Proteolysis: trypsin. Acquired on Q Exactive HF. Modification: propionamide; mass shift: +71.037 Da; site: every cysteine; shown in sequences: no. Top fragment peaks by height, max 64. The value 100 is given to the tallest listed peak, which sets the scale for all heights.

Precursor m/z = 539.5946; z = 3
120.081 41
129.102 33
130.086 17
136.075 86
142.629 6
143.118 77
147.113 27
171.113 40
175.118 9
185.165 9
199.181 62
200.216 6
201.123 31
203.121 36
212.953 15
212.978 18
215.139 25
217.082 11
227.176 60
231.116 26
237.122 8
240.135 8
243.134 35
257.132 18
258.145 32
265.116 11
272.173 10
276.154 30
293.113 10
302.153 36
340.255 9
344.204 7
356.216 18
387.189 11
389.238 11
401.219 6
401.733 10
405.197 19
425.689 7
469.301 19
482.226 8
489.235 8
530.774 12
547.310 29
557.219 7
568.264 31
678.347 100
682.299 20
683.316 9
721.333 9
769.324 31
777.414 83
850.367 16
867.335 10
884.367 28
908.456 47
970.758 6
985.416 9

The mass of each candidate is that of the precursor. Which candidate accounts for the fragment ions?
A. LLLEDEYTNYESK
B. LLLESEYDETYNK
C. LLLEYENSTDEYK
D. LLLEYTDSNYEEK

Candidate D. Matched b and y ions by option: 4 for A, 5 for B, 5 for C and 11 for D.

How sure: confident
Fragment matches:
- 147.113: y1
- 276.154: y2
- 405.197: y3
- 568.264: y4
- 682.299: y5
- 769.324: y6
- 884.367: y7
- 985.416: y8
- 227.176: b2
- 340.255: b3
- 469.301: b4
- 129.102: y1-H2O
- 130.086: y1-NH3
- 258.145: y2-H2O
- 387.189: y3-H2O
- 867.335: y7-NH3
- 199.181: a2
- 356.216: internal-LLE
- 136.075: immonium Y